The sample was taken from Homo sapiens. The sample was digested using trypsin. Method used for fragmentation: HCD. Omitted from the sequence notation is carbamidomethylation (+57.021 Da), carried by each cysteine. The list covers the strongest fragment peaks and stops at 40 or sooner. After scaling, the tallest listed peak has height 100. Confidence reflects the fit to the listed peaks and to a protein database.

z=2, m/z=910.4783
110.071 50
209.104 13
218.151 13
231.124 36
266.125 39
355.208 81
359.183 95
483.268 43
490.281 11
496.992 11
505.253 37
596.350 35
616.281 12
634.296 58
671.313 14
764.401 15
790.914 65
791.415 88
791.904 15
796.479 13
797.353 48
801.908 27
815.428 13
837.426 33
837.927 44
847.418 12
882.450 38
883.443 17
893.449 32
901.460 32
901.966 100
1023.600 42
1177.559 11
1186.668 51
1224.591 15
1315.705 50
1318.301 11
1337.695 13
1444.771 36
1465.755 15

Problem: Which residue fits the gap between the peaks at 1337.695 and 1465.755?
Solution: Gap of 128.060 observed, consistent with residue mass 128.059 for glutamine (Q).

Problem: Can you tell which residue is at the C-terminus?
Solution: Lysine (K)

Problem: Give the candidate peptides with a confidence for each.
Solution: [Gln->pyro-Glu]-QKHQEYLNSILQHAK
Certainty: very strong

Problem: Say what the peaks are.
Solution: 901.966 [precursor-NH3^2] | 359.183 [b3-H2O] | 791.415 [y13^2 iso1] | 355.208 [y3] | 790.914 [y13^2] | 634.296 [b5] | 1186.668 [y10] | 110.071 [immonium H] | 1315.705 [y11] | 797.353 [b6] | 837.927 [b14^2 iso1] | 483.268 [y4] | 1023.600 [y9] | 266.125 [HQ internal] | 505.253 [b4] | 596.350 [y5] | 837.426 [b14^2] | 801.908 [b13^2] | 1465.755 [b12] | 1224.591 [b10] | 218.151 [y2] | 1337.695 [b11] | 209.104 [HA internal] | 796.479 [y7] | 616.281 [b5-H2O]

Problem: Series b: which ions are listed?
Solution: b4, b5, b6, b10, b11, b12, b13 and b14.